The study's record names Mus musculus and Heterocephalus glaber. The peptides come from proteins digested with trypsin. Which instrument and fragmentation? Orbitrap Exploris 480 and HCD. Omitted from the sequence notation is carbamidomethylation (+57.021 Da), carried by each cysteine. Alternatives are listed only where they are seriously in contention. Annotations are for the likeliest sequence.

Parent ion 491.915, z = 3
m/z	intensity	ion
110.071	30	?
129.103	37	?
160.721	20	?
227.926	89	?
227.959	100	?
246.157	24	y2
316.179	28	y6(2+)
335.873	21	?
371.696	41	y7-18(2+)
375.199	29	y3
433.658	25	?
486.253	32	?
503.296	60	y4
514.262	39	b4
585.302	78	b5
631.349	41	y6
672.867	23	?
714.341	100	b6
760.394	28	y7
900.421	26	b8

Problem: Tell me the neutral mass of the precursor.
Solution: That works out to 1472.723 Da: (m/z − 1.00728) × 3.

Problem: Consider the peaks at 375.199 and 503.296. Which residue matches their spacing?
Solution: They sit 128.097 apart, and that matches lysine (K) (residue mass 128.095).

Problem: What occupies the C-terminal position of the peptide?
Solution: R, that is, arginine.

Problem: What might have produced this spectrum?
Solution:
- REEVAEEGAKEAR (confidence 0.99)

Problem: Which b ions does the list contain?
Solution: b4, b5, b6 and b8.

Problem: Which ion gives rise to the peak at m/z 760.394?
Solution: Peak m/z 760.394 -> y7: the last 7 residues (EGAKEAR), charge 1+.

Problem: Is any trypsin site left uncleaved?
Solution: missed=2; after R1 and K10.